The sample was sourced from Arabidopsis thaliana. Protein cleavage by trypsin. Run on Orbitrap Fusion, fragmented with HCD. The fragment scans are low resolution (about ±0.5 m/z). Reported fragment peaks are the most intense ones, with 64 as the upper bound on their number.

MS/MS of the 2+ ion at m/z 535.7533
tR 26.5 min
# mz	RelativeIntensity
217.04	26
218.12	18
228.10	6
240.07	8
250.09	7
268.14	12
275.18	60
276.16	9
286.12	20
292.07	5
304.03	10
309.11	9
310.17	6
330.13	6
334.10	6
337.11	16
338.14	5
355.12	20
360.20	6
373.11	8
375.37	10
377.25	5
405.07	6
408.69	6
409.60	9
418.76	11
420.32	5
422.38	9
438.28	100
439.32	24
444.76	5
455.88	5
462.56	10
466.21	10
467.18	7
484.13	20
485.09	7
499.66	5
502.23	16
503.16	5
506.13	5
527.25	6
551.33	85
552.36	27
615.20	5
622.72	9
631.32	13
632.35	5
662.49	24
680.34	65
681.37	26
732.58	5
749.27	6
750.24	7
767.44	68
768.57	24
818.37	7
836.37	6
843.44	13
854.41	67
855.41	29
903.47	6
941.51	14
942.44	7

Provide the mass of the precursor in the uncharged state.
Take the m/z, subtract 1.00728, multiply what remains by 2, and you get 1069.492 Da.

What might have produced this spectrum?
* ESSSEIYGAK, probability 0.99

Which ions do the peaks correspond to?
217.04: b2; 218.12: y2; 275.18: y3; 286.12: b3-H2O; 304.03: b3; 373.11: b4-H2O; 375.37: y7-H2O²⁺; 420.32: y4-H2O; 438.28: y4; 439.32: y4+i; 502.23: b5-H2O; 503.16: b5-H2O+i; 551.33: y5; 552.36: y5+i; 615.20: b6-H2O; 680.34: y6; 681.37: y6+i; 767.44: y7; 768.57: y7+i; 854.41: y8; 855.41: y8+i; 941.51: y9; 942.44: y9+i